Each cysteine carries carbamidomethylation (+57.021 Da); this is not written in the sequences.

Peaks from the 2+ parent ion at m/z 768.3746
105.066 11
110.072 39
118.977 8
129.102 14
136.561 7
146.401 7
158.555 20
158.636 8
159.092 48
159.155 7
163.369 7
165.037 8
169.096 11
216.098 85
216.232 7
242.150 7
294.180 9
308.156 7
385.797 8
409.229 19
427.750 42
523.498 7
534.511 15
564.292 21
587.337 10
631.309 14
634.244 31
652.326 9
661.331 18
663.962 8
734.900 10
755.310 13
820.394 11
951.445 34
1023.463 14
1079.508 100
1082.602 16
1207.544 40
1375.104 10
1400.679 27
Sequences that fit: {"SQLQGAMQQFNQR": "very high"}
Modified residues: none
Formula: C63H102N22O21S
Calculated mass: 1534.7311 Da
Mass error: +2.3 ppm
Bond coverage: 6 of 12
Taxon: Homo sapiens
Precursor neutral mass: 1534.735 Da
Residues the ladder does not order: S1-Q2, G5-A6, F10-R13
Fragment matches: 216.10 b(2) | 564.29 y(4) | 652.33 y(11)-NH3^2 | 820.39 y(6) | 951.45 y(7) | 1079.51 y(9) | 1207.54 y(10)

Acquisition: organism=Homo sapiens. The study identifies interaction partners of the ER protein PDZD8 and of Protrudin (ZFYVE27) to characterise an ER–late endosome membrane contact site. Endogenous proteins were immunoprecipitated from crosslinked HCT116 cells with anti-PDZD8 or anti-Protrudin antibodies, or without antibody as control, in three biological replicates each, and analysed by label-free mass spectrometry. Recorded for this sample: strain: HCT116; material: cells; treatment: DSP crosslinking; extract: immunoprecipitation, on-bead tryptic digest. The proteins were cleaved with trypsin. Mass spectrometer: Q Exactive Plus. Processing: isotope clusters collapsed and converted to charge 1; other peaks left as measured.